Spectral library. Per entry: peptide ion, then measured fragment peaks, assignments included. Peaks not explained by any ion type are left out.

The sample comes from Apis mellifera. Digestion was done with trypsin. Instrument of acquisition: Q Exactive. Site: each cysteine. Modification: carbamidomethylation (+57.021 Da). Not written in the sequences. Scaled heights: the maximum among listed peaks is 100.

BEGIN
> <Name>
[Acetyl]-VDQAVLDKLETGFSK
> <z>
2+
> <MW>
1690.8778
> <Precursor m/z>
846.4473
114.092|12.0 a1 / 120.081|10.4 immonium F / 129.102|14.3 y1-H2O / 130.086|5.0 y1-NH3 / 142.086|13.9 b1 / 147.113|10.9 y1 / 200.103|2.2 int(QA) / 216.133|5.1 y2-H2O / 234.144|27.0 y2 / 244.093|66.5 int(DQ)
257.113|20.2 b2 / 299.170|4.1 int(QAV) / 315.129|20.3 int(DQA) / 381.212|6.8 y3 / 385.170|52.9 b3 / 414.198|5.8 int(DQAV) / 438.238|13.0 y4 / 439.181|2.3 b4-NH3 / 456.208|100.0 b4 / 527.279|2.2 a5
539.281|30.9 y5 / 555.276|21.2 b5 / 650.309|5.6 y6-H2O / 654.360|5.6 y12 2+ / 668.322|23.6 y6 / 718.393|2.5 y13 2+ / 763.394|5.0 y7-H2O / 781.407|30.1 y7 / 891.492|2.4 y8-H2O / 909.501|31.4 y8
1006.517|9.5 y9-H2O / 1024.535|39.8 y9 / 1119.592|11.8 y10-H2O / 1137.615|87.9 y10 / 1218.668|3.0 y11-H2O / 1236.687|33.9 y11 / 1307.716|36.3 y12 / 1417.771|15.0 y13-H2O / 1418.752|3.0 y13-NH3 / 1550.794|10.0 y14
END
How sure: high, 99%

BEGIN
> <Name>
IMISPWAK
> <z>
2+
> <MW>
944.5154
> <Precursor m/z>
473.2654
129.102|18.0 y1-H2O / 130.087|8.5 y1-NH3 / 147.112|11.0 y1 / 200.140|2.7 y2-H2O / 201.123|11.7 y2-NH3 / 217.137|93.2 a2 / 218.151|17.2 y2 / 245.131|24.1 b2 / 280.166|12.6 int(ISP-H2O) / 298.176|12.6 int(ISP)
332.161|3.1 int(MIS) / 355.175|23.9 int(PWA) / 371.171|14.5 int(SPW) / 404.228|15.1 y3 / 442.207|14.9 int(SPWA) / 501.281|100.0 y4 / 570.305|8.4 y5-H2O / 588.313|57.9 y5 / 683.382|3.3 y6-H2O / 701.398|60.1 y6
832.440|33.6 y7
END
How sure: high, 99%

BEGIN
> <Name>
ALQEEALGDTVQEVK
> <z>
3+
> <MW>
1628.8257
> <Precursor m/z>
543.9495
129.102|79.3 y1-H2O / 130.086|58.0 y1-NH3 / 147.113|78.0 y1 / 157.133|48.2 a2 / 185.129|23.5 b2 / 246.181|21.0 y2 / 357.175|17.6 int(VQE) / 485.269|20.8 y4-H2O / 486.256|31.8 y4-NH3 / 503.283|45.0 y4
571.275|18.6 b5 / 602.349|30.0 y5 / 642.309|23.5 b6 / 703.394|34.2 y6 / 818.422|13.3 y7 / 857.439|26.8 y8-H2O / 875.460|100.0 y8
END
How sure: high, 99%

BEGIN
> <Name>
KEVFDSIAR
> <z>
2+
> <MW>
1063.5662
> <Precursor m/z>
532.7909
120.081|74.3 immonium F / 158.092|11.8 y1-NH3 / 175.119|54.9 y1 / 240.133|20.2 b2-H2O / 241.118|6.2 b2-NH3 / 246.156|15.8 y2 / 258.145|16.3 b2 / 446.272|54.3 y4 / 561.299|23.3 y5 / 708.365|74.3 y6
807.437|100.0 y7 / 918.461|10.1 y8-H2O / 936.481|89.3 y8
END
How sure: high, 99%

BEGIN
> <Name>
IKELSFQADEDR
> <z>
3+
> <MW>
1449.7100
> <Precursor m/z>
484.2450
120.081|100.0 immonium F / 158.092|10.9 y1-NH3 / 175.119|47.9 y1 / 242.186|8.8 b2 / 290.146|13.4 y2 / 371.227|4.4 b3 / 419.189|20.0 y3 / 534.213|21.6 y4 / 605.250|40.2 y5 / 716.277|24.3 y6-NH3
733.310|7.9 y6
END
How sure: high, 99%

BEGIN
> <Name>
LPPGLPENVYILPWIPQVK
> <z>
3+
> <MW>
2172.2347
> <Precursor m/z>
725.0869
129.102|5.6 y1-H2O / 130.086|3.1 y1-NH3 / 136.076|37.4 immonium Y / 147.113|4.5 y1 / 159.091|3.2 immonium W / 183.149|7.1 a2 / 211.144|5.8 b2 / 226.118|20.7 int(PQ) / 246.181|7.7 y2 / 249.158|3.8 int(YI-CO)
256.145|6.1 int(PW-CO) / 277.154|2.2 int(YI) / 284.139|20.8 int(PW) / 325.186|14.8 int(PQV) / 337.222|3.5 a4 / 341.144|6.7 int(PEN) / 365.217|10.1 b4 / 397.221|9.5 int(LPW) / 440.212|5.6 int(PENV) / 471.291|100.0 y4
478.301|10.5 b5 / 510.309|2.0 int(ILPW) / 584.376|16.8 y5 / 603.274|4.1 int(PENVY) / 704.398|3.6 b7 / 716.363|6.5 int(PENVYI) / 770.450|9.7 y6 / 790.438|3.3 a8 / 801.418|2.9 b8-NH3 / 818.439|28.6 b8
867.507|74.8 y7 / 889.509|4.1 a9 / 900.484|3.4 b9-NH3 / 917.507|47.6 b9 / 980.592|7.0 y8 / 1052.571|7.6 a10 / 1063.540|3.2 b10-NH3 / 1080.573|39.8 b10 / 1193.657|11.4 b11
END
How sure: high, 99%